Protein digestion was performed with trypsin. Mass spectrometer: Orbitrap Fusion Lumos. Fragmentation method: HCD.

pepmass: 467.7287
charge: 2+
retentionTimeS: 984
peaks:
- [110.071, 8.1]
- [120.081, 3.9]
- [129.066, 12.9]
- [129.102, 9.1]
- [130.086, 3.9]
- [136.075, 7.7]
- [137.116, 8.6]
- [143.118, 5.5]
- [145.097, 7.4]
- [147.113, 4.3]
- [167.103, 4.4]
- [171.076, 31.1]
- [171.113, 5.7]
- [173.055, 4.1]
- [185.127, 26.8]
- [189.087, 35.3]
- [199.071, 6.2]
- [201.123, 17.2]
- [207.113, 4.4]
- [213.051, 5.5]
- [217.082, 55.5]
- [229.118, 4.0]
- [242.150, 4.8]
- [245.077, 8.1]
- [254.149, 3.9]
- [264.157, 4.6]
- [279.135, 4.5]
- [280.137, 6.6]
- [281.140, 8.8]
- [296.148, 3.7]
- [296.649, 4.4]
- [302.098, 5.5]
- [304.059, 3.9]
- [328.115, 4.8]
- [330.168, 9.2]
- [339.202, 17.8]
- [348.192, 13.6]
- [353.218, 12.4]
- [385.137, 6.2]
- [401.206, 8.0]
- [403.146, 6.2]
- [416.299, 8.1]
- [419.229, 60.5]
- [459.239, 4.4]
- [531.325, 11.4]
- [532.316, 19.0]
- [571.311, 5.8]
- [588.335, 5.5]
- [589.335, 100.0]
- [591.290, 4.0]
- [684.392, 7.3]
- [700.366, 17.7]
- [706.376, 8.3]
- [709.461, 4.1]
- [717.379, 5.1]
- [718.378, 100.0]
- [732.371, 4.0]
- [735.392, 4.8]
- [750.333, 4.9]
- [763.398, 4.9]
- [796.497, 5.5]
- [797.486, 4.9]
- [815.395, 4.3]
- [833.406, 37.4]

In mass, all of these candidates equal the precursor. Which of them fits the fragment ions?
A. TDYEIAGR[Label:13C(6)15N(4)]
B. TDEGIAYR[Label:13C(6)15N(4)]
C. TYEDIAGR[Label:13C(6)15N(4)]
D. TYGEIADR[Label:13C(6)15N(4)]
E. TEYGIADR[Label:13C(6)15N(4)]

Candidate B, TDEGIAYR[Label:13C(6)15N(4)].

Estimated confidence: 99%
Interpreted peaks:
185.13: y1
348.19: y2
419.23: y3
532.32: y4
589.34: y5
718.38: y6
833.41: y7
217.08: b2
403.15: b4
750.33: b7
700.37: y6-H2O
815.40: y7-H2O
199.07: b2-H2O
328.12: b3-H2O
385.14: b4-H2O
189.09: a2
143.12: int(GI-CO)
171.11: int(GI)
242.15: int(GIA)
245.08: int(DE)
302.10: int(DEG)
136.08: imm. Y